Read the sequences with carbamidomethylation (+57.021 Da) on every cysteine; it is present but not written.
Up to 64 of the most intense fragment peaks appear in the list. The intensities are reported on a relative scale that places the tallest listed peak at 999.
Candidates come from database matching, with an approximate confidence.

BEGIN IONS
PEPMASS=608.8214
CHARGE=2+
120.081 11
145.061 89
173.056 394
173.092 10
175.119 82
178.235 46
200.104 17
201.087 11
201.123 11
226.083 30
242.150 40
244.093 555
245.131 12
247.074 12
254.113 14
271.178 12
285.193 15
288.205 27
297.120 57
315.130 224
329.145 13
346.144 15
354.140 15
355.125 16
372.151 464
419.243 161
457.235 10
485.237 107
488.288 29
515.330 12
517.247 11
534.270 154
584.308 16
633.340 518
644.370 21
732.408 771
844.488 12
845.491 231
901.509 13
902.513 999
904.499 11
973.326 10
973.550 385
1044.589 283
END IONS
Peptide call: (+43.01)-EAAGLVVDMIR
Posterior probability: 60%
Not ruled out: (+43.01)-EAAGIVVDMIR, 30%
Leucine and isoleucine cannot be told apart here.
Annotation (first sequence): 145.061 a1, 173.056 b1, 175.119 y1, 200.104 int(AAG), 226.083 b2-H2O, 242.150 int(AGL), 244.093 b2, 245.131 int(MI), 247.074 int(DM), 271.178 y2-NH3, 288.205 y2, 297.120 b3-H2O, 315.130 b3, 346.144 int(VDM), 354.140 b4-H2O, 372.151 b4, 419.243 y3, 485.237 b5, 517.247 y4-NH3, 534.270 y4, 584.308 b6, 633.340 y5, 732.408 y6, 845.491 y7, 902.513 y8, 973.550 y9, 1044.589 y10

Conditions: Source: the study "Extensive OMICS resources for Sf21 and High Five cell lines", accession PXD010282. The study covers Spodoptera frugiperda and Trichoplusia ni. Conditions of this sample: strain: High Five; material: cells; extract: tryptic peptides, high pH reversed-phase prefractionated; method: MaxQuant Andromeda peak list, HCD FTMS. Proteins were proteolysed with trypsin. Fragment m/z values are singly charged equivalents where a charge could be assigned, and as recorded otherwise.